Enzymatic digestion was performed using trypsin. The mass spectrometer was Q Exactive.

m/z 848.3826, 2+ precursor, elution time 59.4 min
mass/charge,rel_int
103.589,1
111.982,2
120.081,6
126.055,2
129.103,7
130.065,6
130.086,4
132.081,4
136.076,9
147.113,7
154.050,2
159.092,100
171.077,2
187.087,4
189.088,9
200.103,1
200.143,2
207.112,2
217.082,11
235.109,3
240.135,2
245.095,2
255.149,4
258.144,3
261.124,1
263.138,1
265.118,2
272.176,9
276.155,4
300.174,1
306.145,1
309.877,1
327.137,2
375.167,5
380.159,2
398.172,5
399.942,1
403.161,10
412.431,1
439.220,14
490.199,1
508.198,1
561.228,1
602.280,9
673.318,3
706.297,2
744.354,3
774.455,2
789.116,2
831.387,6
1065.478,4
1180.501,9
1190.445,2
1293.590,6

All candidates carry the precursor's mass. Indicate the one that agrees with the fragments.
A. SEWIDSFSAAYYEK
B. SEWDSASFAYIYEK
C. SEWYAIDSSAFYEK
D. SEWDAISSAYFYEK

A.

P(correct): 0.99
Fragment matches: 159.092 [immonium W]; 439.220 [y3]; 217.082 [b2]; 403.161 [b3]; 602.280 [y4]; 1180.501 [y10]; 136.076 [immonium Y]; 189.088 [a2]; 147.113 [y1]; 129.103 [y1-H2O]; 120.081 [immonium F]; 1293.590 [y11]; 831.387 [y7]; 375.167 [a3]; 398.172 [internal AYY]; 130.086 [y1-NH3]; 1065.478 [y9]; 276.155 [y2]; 673.318 [y5]; 235.109 [internal SF]; 744.354 [y6]; 258.144 [y2-H2O]; 207.112 [internal SF-CO]; 306.145 [internal FSA]